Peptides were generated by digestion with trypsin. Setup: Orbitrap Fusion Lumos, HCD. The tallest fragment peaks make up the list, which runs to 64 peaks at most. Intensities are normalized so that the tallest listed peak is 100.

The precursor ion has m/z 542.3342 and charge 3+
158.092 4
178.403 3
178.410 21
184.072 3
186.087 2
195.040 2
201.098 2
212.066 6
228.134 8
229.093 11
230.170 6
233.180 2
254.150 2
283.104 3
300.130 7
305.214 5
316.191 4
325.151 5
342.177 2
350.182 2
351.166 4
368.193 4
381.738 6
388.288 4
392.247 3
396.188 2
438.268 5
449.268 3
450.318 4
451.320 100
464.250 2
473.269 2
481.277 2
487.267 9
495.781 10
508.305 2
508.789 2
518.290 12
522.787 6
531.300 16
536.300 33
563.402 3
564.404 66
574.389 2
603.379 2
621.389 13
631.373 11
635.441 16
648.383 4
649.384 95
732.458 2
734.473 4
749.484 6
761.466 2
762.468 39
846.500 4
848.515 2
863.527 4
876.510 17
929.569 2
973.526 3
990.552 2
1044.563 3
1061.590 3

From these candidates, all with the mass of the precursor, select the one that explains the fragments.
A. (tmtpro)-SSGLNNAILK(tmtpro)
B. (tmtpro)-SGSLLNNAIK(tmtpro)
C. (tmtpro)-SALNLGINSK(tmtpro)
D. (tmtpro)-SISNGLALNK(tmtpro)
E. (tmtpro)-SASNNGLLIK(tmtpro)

Choice B ((tmtpro)-SGSLLNNAIK(tmtpro)). The number of matched b and y ions is 6 for A, 13 for B, 2 for C, 4 for D and 4 for E.

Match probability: 0.99
Fragment assignments: [(158.092, "int. NA-CO"), (186.087, "int. NA"), (201.098, "int. NN-CO"), (228.134, "int. LN"), (229.093, "int. NN"), (300.130, "int. NNA"), (305.214, "whole tag"), (342.177, "int. LNN"), (392.247, "b1"), (449.268, "b2"), (451.320, "y1"), (508.305, "a3"), (518.290, "b3-H2O"), (536.300, "b3"), (564.404, "y2"), (621.389, "a4"), (631.373, "b4-H2O"), (635.441, "y3"), (649.384, "b4"), (732.458, "y4-NH3"), (734.473, "a5"), (749.484, "y4"), (762.468, "b5"), (846.500, "y5-NH3"), (848.515, "a6"), (863.527, "y5"), (876.510, "b6"), (973.526, "b7-NH3"), (990.552, "b7"), (1044.563, "b8-NH3"), (1061.590, "b8")]